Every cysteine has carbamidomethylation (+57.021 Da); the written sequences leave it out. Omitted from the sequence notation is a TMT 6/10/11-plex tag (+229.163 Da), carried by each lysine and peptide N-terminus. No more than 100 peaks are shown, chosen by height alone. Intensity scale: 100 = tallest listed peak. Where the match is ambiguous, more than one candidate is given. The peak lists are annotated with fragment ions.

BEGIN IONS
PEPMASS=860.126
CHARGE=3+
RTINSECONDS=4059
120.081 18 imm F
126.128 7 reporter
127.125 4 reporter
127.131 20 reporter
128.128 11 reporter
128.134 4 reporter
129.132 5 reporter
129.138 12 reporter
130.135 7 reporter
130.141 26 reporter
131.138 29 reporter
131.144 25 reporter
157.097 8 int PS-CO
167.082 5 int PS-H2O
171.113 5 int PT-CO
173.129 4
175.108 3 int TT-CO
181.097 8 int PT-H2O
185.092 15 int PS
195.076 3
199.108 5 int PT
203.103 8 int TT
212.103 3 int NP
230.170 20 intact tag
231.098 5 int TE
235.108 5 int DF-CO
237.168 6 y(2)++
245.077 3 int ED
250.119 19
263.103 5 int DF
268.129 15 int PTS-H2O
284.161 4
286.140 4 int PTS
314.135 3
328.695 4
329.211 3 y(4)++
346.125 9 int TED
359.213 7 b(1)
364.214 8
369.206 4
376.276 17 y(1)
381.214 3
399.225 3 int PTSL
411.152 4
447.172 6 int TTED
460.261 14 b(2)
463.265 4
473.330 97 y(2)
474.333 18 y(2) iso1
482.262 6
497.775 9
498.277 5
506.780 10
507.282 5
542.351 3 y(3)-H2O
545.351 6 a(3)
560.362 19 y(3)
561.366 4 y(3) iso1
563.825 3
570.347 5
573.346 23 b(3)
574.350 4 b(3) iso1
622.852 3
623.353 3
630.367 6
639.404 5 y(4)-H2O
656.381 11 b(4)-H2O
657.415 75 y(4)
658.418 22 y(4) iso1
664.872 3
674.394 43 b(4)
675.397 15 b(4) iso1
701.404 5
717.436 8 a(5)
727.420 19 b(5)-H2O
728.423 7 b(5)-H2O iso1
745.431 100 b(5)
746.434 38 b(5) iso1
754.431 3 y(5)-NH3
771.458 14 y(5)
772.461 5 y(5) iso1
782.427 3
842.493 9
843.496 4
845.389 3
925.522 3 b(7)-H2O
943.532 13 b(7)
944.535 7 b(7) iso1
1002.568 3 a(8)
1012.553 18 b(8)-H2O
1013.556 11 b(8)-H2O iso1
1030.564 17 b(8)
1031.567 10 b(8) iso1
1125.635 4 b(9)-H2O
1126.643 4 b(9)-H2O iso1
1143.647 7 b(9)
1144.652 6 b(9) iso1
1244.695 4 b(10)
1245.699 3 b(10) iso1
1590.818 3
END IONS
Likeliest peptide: ETITAPTSLTTEDFANPSPK [high, 99%]
Chemical formula: C108[13C]8H186N24[15N]2O39; Calculated monoisotopic mass: 2577.3580 Da; Share of listed intensity explained: 87%; Bond coverage: 14 of 19; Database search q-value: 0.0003; Protein match: NADH dehydrogenase [ubiquinone] 1 beta subcomplex subunit 11, mitochondrial (NP15.6, Q9V3L7); Taxon: Drosophila melanogaster; Order taken from the database: P6-T7, T11-A15

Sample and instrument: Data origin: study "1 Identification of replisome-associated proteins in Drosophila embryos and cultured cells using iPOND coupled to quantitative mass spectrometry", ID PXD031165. The sample was prepared from Drosophila melanogaster. Conditions of this sample: extract: iPOND streptavidin pull-down of EdU-labelled nascent chromatin; multiplexed conditions: EdU pulse and thymidine chase replicates. The digest was prepared with trypsin. The fragmentation method was HCD.